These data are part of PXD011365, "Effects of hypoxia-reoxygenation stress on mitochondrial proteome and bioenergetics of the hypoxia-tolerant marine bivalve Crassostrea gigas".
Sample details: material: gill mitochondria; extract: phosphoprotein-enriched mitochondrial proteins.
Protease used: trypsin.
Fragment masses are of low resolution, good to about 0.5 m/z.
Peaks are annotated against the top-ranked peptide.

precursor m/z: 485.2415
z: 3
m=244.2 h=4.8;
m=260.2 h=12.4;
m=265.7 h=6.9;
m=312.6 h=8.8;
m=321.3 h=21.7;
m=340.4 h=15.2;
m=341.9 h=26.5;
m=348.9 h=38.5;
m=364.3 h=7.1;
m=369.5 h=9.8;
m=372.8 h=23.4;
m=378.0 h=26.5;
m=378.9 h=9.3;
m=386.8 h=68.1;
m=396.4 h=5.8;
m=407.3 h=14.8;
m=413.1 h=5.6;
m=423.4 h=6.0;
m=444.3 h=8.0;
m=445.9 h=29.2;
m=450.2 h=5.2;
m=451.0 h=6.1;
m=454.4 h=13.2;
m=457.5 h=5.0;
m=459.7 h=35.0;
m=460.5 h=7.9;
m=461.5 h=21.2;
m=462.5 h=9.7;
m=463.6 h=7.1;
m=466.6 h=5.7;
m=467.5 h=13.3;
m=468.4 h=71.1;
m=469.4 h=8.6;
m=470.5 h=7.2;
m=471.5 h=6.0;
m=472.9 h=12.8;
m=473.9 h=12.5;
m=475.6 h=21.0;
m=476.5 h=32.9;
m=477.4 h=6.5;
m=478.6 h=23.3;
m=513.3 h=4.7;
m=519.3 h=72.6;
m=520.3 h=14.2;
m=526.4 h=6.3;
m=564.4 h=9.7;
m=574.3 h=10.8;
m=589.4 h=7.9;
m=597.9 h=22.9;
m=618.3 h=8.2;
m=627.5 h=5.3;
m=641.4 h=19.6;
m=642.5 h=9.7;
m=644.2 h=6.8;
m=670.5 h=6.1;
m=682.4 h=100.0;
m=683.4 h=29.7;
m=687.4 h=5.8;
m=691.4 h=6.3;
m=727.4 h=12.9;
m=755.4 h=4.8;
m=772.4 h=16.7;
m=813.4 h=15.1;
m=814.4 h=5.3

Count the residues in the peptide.
12 residues long.

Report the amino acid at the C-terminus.
K, lysine.

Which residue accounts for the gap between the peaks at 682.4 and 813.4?
Gap of 131.0 observed, consistent with residue mass 131.0 for methionine (M).

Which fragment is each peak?
260.2 y2+ | 519.3 y5+ | 682.4 y6+ | 341.9 y6++ | 813.4 y7+ | 407.3 y7++ | 513.3 b4+ | 641.4 b5+ | 321.3 b5++ | 772.4 b6+ | 386.8 b6++ | 468.4 b7++ | 597.9 b10++ | 444.3 y4-H2O+ | 755.4 b6-NH3+ | 520.3 y5+ iso1 | 642.5 b5+ iso1 | 683.4 y6+ iso1 | 814.4 y7+ iso1

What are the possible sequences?
IRDQQMYGSDLK
Estimated probability: 99%
Close rivals: n/a